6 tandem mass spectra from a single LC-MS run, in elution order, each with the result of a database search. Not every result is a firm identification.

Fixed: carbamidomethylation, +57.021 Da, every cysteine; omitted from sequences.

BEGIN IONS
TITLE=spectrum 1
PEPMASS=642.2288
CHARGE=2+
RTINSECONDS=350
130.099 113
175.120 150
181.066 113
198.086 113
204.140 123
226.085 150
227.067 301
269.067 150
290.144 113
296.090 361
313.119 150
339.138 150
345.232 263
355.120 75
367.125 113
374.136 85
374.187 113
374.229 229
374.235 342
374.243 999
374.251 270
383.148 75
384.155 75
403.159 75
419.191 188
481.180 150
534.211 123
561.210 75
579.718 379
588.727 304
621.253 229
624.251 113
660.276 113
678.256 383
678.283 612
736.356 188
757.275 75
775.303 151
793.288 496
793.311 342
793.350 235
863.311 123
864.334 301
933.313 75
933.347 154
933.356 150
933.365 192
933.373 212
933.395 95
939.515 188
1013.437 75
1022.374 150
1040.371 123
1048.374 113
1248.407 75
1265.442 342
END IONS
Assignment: no reliable match

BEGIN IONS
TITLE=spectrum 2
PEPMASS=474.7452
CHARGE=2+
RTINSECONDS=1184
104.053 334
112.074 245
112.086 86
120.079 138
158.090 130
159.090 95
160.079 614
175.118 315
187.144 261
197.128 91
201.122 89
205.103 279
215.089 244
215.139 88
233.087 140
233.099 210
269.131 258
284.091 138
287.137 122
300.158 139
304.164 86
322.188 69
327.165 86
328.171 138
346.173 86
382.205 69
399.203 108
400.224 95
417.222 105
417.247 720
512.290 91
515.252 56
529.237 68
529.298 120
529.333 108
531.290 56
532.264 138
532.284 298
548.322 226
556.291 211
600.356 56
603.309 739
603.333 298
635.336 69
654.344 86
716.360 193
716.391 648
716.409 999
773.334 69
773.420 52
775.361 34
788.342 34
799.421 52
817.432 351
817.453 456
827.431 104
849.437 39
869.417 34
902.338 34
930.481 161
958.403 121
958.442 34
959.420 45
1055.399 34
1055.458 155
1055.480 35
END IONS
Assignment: MTLADIER
Posterior probability: 98%
Elemental formula: C39H69N11O14S; Calculated mass: 947.4746 Da; Bond coverage: 7 of 7
Fragment ions: 104.05 immonium M, 112.09 immonium R-NH3, 158.09 y1-NH3, 175.12 y1, 187.14 int(TL-CO), 197.13 int(TL-H2O), 205.10 a2, 215.09 b2-H2O, 215.14 int(TL), 233.10 b2, 287.14 y2-NH3, 304.16 y2, 328.17 b3-H2O, 346.17 b3, 399.20 b4-H2O, 400.22 y3-NH3, 417.22 b4, 417.25 y3, 515.25 y4-NH3, 532.26 y4, 603.31 y5, 716.39 y6, 799.42 y7-H2O, 817.43 y7

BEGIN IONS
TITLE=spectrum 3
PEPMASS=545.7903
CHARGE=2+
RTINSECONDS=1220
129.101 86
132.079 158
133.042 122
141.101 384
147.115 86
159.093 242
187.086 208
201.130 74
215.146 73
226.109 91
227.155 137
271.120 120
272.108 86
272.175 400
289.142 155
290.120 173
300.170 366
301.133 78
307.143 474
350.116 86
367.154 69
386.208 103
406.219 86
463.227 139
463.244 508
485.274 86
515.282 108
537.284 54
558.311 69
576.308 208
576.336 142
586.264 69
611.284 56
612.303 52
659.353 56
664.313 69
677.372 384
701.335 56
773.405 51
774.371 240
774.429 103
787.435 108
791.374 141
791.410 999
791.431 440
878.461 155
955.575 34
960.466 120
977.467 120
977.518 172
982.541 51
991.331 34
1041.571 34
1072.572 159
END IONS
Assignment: LWNTLGVCK
Posterior probability: 99%
Elemental formula: C49H79N13O13S; Calculated mass: 1089.5641 Da; Bond coverage: 7 of 8
Fragment ions: 129.10 y1-H2O, 133.04 immonium C(cam), 147.12 y1, 159.09 immonium W, 272.18 a2, 290.12 y2-NH3, 300.17 b2, 307.14 y2, 406.22 y3, 463.23 y4, 537.28 parent-NH3^2, 576.31 y5, 659.35 y6-H2O, 677.37 y6, 773.41 y7-H2O, 774.37 y7-NH3, 791.41 y7, 960.47 y8-NH3

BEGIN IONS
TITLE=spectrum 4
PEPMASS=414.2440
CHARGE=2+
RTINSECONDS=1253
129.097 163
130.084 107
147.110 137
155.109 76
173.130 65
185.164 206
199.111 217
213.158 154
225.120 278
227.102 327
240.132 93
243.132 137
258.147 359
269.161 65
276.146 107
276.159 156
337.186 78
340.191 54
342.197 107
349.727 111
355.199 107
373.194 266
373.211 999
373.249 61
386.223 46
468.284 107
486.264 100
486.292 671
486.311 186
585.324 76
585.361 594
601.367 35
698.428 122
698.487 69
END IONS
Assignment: [Acetyl]-SLVIPEK
Posterior probability: 95%
Elemental formula: C38H66N8O12; Calculated mass: 826.4800 Da; Bond coverage: 6 of 6
Fragment ions: 130.08 y1-NH3, 147.11 y1, 185.16 int(LV-CO), 213.16 int(LV), 225.12 b2-H2O, 227.10 int(PE), 243.13 b2, 258.15 y2-H2O, 276.16 y2, 342.20 b3, 349.73 y6^2, 355.20 y3-H2O, 373.21 y3, 468.28 y4-H2O, 486.29 y4, 585.36 y5

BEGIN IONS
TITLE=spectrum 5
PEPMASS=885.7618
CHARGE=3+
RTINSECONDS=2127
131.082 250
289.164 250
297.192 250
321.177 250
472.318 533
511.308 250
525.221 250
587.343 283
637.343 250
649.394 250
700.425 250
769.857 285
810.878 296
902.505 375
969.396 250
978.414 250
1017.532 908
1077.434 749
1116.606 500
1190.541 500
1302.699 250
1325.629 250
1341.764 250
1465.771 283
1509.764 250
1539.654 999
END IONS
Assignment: GLAM[Oxidation]DHDTGYIYWVDDSLDLIAR
Posterior probability: 90%
Elemental formula: C118H175N29O39S; Calculated mass: 2654.2323 Da; Bond coverage: 7 of 22
Fragment ions: 472.32 y4, 587.34 y5, 700.43 y6, 902.51 y8, 969.40 b17-H2O^2, 978.41 b17^2, 1017.53 y9, 1077.43 b10, 1116.61 y10, 1539.65 b13

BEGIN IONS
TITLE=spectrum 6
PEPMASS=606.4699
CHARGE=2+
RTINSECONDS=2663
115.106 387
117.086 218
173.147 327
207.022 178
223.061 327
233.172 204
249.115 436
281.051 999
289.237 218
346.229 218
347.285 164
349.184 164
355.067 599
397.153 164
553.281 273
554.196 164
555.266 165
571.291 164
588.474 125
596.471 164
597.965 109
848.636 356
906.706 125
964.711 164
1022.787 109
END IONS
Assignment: unknown

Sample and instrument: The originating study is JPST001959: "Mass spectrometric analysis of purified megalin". The biological material was derived from Rattus rattus. Megalin was purified from rat tissue and analysed by mass spectrometry to identify co-purified proteins that may be endogenous ligands. The study consists of a single run of the purified megalin preparation. Sample details: extract: purified megalin with co-purified proteins. For digestion, trypsin was used. Instrument: TripleTOF 5600.